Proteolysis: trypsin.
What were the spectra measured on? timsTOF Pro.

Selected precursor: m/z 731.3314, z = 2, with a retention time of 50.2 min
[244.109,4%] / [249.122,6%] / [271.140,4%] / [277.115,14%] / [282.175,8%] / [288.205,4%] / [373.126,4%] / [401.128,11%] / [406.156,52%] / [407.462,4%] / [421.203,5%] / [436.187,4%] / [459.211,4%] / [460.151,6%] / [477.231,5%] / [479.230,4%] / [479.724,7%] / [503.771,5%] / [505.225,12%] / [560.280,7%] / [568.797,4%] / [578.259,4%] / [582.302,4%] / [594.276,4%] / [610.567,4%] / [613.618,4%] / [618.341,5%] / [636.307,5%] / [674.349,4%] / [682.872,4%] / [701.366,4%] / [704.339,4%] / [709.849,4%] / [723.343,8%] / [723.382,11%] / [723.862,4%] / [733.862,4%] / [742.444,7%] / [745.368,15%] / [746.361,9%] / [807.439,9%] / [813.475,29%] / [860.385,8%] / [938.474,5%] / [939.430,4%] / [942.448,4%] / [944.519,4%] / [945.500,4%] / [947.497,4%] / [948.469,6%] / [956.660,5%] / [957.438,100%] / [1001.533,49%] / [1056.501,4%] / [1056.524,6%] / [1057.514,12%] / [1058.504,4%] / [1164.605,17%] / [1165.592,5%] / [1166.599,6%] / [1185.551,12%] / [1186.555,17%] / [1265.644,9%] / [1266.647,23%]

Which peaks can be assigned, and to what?
a2: 249.122
b2: 277.115
y2: 288.205
b3: 406.156
a4: 477.231
y7²⁺: 479.230
b4: 505.225
y4: 582.302
y5: 745.368
y6: 860.385
y7-H2O: 939.430
y7: 957.438
y8: 1056.524
y9: 1185.551
y9 M+1: 1186.555

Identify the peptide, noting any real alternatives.
FEEVPDYMYLR
ID confidence: almost certain, 99%

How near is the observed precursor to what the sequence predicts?
Calculation gives m/z 731.3396, hence an error of -11.2 ppm.

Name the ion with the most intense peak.
The peak at m/z 957.438 is the ion y7, which here means the last 7 residues (PDYMYLR), charge 1+.

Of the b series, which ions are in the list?
b2, b3 and b4.